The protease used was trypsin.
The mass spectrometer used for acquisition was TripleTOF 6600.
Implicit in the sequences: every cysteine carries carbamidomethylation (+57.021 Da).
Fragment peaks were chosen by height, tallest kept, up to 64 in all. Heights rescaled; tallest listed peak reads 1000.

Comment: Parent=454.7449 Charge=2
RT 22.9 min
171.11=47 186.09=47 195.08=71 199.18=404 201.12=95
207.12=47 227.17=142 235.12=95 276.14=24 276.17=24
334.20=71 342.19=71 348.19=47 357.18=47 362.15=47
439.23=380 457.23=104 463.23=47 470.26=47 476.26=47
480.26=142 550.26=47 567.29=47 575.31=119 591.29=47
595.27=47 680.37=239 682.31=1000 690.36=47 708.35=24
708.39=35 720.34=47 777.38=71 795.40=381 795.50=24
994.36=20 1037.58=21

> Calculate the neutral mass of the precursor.
By the relation M = (m/z − 1.00728) × 2, M is 907.475 Da.

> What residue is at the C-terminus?
Arginine (R).

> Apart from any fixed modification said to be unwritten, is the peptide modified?
None to report.

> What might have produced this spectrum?
IISDFTGR
How sure: 98%

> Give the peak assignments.
199.18	a2
227.17	b2
463.23	y4-NH3
480.26	y4
595.27	y5
682.31	y6
777.38	y7-H2O
795.40	y7

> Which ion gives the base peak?
m/z 682.31, ion y6, the last 6 residues (SDFTGR), charge 1+.

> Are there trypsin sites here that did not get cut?
No missed cleavages.